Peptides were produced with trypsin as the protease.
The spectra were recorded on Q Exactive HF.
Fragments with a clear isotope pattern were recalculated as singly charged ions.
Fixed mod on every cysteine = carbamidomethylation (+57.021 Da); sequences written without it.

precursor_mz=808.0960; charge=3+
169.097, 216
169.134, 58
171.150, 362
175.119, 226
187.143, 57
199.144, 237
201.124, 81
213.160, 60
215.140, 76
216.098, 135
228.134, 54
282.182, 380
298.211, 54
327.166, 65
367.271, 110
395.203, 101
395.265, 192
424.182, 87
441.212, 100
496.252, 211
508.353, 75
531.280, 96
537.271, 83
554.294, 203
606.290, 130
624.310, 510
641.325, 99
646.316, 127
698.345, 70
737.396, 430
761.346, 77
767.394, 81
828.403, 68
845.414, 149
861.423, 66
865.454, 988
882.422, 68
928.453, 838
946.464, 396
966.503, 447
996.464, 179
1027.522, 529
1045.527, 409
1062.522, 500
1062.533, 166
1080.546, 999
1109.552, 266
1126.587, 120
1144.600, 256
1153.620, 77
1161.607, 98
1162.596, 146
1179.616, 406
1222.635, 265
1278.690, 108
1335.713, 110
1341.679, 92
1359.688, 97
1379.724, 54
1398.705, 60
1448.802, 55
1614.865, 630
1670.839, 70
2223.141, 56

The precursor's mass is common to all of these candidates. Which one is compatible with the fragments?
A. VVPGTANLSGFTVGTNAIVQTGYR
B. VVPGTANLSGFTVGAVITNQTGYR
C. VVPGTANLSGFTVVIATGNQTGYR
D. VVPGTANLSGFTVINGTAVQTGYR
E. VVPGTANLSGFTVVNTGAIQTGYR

E, namely VVPGTANLSGFTVVNTGAIQTGYR. Compare the matched b and y ions: 10 for A, 10 for B, 11 for C, 10 for D and 14 for E.

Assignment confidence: 99%
Fragment assignments: {"y1": 175.119, "y3": 395.203, "y4": 496.252, "y5": 624.310, "y6": 737.396, "y8": 865.454, "y9": 966.503, "y10": 1080.546, "y11": 1179.616, "y12": 1278.690, "y13": 1379.724, "y16": 1670.839, "b2": 199.144, "b12": 1144.600, "y10-H2O": 1062.533, "y11-H2O": 1161.607, "y11-NH3": 1162.596, "b12-H2O": 1126.587, "a2": 171.150, "internal-LS": 201.124, "internal-NT": 216.098, "internal-NL": 228.134, "internal-PGTA": 327.166, "internal-PGTAN": 441.212, "internal-PGTANL": 554.294}